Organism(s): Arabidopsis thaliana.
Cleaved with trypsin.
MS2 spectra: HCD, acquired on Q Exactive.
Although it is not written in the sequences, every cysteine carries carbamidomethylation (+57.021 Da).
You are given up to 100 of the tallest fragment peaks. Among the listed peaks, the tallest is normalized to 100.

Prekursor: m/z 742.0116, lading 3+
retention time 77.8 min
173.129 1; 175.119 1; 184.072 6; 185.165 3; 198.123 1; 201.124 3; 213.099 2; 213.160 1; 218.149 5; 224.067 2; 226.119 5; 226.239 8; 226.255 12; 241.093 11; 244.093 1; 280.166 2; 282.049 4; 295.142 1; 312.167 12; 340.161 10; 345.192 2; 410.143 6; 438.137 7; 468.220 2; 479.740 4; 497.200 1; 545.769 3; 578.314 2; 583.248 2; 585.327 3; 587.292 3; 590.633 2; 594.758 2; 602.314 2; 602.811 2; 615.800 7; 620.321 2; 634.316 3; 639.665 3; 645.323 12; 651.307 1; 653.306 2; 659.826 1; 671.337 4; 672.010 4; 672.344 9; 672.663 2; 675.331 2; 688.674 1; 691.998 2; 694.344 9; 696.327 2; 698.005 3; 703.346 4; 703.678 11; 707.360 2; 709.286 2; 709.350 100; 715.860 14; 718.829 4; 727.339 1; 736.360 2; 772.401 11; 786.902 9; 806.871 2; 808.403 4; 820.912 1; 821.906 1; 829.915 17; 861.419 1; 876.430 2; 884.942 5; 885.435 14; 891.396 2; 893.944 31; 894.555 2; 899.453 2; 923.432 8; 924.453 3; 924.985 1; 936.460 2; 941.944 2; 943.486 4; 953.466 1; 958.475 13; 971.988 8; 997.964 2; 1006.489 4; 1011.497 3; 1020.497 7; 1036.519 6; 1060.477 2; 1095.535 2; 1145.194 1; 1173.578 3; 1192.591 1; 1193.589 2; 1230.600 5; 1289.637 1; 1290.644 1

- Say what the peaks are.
  184.072 b2-H3PO4, 201.124 y2-NH3, 218.149 y2, 241.093 b3-H3PO4, 244.093 internal QD, 282.049 b2, 340.161 b4-H3PO4, 410.143 a4, 438.137 b4, 468.220 b5-H3PO4, 545.769 b11-H3PO4++, 578.314 y6, 583.248 b6-H3PO4, 587.292 y11++, 594.758 b11++, 602.314 b12-H3PO4++, 602.811 b12-H3PO4++ isotope, 615.800 y12++, 651.307 b12++, 659.826 b13-H3PO4++, 672.344 y13++, 696.327 b7-H3PO4, 707.360 y7, 709.350 parent-H3PO4+++, 715.860 y14++, 772.401 y15++, 808.403 y8, 820.912 y16-H2O++, 829.915 y16++, 884.942 y17-H2O++, 885.435 y17-NH3++, 893.944 y17++, 923.432 y9, 943.486 y18++, 953.466 b10-H3PO4, 971.988 y19++, 1006.489 y20-H3PO4++, 1036.519 y10, 1173.578 y11, 1230.600 y12

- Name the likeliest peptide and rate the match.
  NS[Phospho]GVQDLSLGHLDTESSSVAK (very high, 99%)

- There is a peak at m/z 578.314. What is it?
  m/z: 578.314 | Ion: y6 | Description: the last 6 residues (SSSVAK), charge 1+

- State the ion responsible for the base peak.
  m/z 709.350 represents parent-H3PO4+++, namely the whole peptide after loss of phosphoric acid.